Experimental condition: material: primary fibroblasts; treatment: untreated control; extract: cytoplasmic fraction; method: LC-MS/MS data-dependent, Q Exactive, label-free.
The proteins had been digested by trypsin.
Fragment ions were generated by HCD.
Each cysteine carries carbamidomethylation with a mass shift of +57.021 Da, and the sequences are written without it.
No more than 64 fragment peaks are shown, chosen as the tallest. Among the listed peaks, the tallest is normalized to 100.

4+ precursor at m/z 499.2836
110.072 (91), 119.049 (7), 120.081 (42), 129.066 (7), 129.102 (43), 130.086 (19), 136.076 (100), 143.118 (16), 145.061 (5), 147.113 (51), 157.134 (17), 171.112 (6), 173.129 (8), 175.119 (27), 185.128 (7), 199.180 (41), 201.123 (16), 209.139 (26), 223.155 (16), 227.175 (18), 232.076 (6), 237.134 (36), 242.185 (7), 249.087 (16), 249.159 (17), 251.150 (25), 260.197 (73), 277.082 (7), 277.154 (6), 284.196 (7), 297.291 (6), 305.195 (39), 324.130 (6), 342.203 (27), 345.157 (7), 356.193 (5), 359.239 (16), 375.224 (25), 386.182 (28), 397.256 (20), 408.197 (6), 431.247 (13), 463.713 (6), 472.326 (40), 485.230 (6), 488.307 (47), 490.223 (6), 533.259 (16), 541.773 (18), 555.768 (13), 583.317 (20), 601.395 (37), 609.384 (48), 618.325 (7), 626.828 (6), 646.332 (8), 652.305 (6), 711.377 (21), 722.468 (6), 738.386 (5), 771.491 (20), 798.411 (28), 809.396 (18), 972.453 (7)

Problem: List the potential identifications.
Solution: {"HVGNKTECALLGLLLDLK": 0.99}

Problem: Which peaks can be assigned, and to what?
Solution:
Imm-H 110.072
y1-H2O+ 129.102
y1-NH3+ 130.086
y1+ 147.113
a2+ 209.139
b2+ 237.134
y2-H2O+ 242.185
y2+ 260.197
internal-LLG 284.196
internal-LLD 342.203
internal-CAL 345.157
y3+ 375.224
b4+ 408.197
b8++ 463.713
y4+ 488.307
b9-H2O++ 490.223
b10++ 555.768
y5+ 601.395
y7+ 771.491